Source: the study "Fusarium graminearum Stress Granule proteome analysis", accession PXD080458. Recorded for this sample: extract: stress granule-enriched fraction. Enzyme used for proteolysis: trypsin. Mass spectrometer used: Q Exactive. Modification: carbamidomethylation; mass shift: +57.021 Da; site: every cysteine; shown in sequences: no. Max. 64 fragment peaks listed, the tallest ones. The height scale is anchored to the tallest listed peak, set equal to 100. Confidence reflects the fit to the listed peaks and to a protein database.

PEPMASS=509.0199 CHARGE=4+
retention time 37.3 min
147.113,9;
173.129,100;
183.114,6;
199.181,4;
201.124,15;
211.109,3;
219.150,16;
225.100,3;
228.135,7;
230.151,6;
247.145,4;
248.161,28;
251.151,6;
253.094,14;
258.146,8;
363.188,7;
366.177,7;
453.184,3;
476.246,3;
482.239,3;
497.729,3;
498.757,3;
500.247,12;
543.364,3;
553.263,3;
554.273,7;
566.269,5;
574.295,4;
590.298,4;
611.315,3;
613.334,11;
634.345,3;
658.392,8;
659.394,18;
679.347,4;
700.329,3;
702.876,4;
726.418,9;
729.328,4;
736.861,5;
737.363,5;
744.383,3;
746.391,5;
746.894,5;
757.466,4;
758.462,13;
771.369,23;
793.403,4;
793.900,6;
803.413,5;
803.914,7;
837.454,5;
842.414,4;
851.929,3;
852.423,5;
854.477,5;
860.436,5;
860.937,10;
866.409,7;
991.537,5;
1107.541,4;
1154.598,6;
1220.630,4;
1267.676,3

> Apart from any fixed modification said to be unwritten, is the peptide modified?
Modifications to report: none.

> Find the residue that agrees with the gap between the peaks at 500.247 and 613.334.
With a residue mass of 113.084, leucine or isoleucine (L/I) matches the gap of 113.087.

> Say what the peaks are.
147.113 y1, 173.129 a2, 183.114 b2-H2O, 201.124 b2, 225.100 int. SH, 228.135 int. LN, 230.151 y2-H2O, 248.161 y2, 251.151 int. HL, 253.094 int. HD, 363.188 y3, 366.177 int. LHD, 453.184 int. NNSH, 482.239 y4-H2O, 500.247 y4, 590.298 b10++, 611.315 b6-H2O, 613.334 y5, 634.345 y10++, 702.876 y11++, 726.418 y6, 746.391 y12++, 746.894 y12++ isotope, 803.413 y13++, 803.914 y13++ isotope, 837.454 y7-NH3, 851.929 y14-NH3++, 854.477 y7, 860.436 y14++, 860.937 y14++ isotope, 991.537 y8, 1154.598 y9, 1267.676 y10

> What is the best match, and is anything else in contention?
SLLNNSHLYHQILHDTK
Estimated probability: 99%
Could also be: none close